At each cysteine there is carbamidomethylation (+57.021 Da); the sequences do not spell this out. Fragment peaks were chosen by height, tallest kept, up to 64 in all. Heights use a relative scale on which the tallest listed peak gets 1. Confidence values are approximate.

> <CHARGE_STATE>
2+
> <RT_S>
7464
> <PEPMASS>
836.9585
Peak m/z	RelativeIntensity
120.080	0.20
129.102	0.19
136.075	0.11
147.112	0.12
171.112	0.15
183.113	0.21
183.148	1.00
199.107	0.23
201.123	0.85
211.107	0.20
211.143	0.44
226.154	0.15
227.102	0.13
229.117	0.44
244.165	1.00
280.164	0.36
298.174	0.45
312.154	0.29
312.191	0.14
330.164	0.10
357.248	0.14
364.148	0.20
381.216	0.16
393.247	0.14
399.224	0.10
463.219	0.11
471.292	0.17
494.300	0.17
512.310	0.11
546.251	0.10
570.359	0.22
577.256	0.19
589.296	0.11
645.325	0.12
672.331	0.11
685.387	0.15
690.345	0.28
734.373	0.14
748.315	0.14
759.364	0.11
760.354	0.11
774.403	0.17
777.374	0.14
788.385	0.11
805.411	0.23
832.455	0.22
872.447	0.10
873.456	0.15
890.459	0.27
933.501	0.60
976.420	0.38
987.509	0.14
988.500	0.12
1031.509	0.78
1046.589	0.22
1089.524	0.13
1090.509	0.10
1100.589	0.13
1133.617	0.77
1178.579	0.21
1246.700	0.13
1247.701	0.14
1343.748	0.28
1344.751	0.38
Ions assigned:
120.080 immonium F
129.102 y1-H2O
147.112 y1
201.123 a2
211.107 b2-H2O
226.154 y2-H2O
229.117 b2
244.165 y2
280.164 internal VTP-H2O
298.174 internal VTP
312.154 b3-H2O
312.191 internal TPI
330.164 b3
357.248 y3
364.148 internal TFD
399.224 internal TPIS
463.219 internal TFDV
471.292 y4
512.310 internal PISIT
570.359 y5
685.387 y6
832.455 y7
933.501 y8
1046.589 y9
1133.617 y10
1246.700 y11
1247.701 y11 isotope
1343.748 y12
1344.751 y12 isotope
Top candidate: EVTPISITFDVNIPK (very high)
PTMs: none
Intensity explained: 54%
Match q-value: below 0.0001
Order not fixed by the main ion series: E1-V2

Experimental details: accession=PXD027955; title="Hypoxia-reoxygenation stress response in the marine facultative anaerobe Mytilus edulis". The sample comes from Mytilus edulis. The sample: material: digestive gland mitochondria; extract: phosphoprotein enrichment; treatment: hypoxia-reoxygenation (10 min anoxia, 15 min reoxygenation). Peptides were generated by digestion with trypsin. These spectra were measured on Q Exactive.